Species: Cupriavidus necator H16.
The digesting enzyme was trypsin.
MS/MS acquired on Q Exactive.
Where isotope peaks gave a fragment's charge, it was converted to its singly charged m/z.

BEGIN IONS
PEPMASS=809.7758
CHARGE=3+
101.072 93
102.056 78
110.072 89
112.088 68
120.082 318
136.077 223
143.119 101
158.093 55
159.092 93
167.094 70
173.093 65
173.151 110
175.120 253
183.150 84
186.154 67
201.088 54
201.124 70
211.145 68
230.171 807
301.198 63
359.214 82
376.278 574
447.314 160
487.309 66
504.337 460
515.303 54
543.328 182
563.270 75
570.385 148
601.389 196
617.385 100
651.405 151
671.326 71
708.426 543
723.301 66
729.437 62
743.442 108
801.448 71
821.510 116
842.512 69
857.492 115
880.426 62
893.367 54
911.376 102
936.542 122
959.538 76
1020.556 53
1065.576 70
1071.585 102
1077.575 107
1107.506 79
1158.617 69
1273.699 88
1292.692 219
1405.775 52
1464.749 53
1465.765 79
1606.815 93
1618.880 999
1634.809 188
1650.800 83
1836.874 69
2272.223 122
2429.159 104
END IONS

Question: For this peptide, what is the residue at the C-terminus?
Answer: Lysine, K.

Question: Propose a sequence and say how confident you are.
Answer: EK(+229.16)IEQYGLTAEDLGFGAK(+229.16), 99%

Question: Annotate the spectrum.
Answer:
101.072 immonium Q
102.056 a_1
120.082 immonium F
136.077 immonium Y
230.171 tag ion
376.278 y_1
447.314 y_2
487.309 b_2
504.337 y_3
651.405 y_4
708.426 y_5
729.437 b_4
821.510 y_6
857.492 b_5
936.542 y_7
1020.556 b_6
1065.576 y_8
1077.575 b_7
1273.699 b_9-H2O
1606.815 b_12

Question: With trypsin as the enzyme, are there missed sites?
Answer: Total missed: 1 (after K2).

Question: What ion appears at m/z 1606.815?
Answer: Assignment for m/z 1606.815: b_12, i.e. the first 12 residues (EKIEQYGLTAED), charge 1+.

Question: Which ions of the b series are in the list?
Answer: b2, b4, b5, b6, b7 and b12.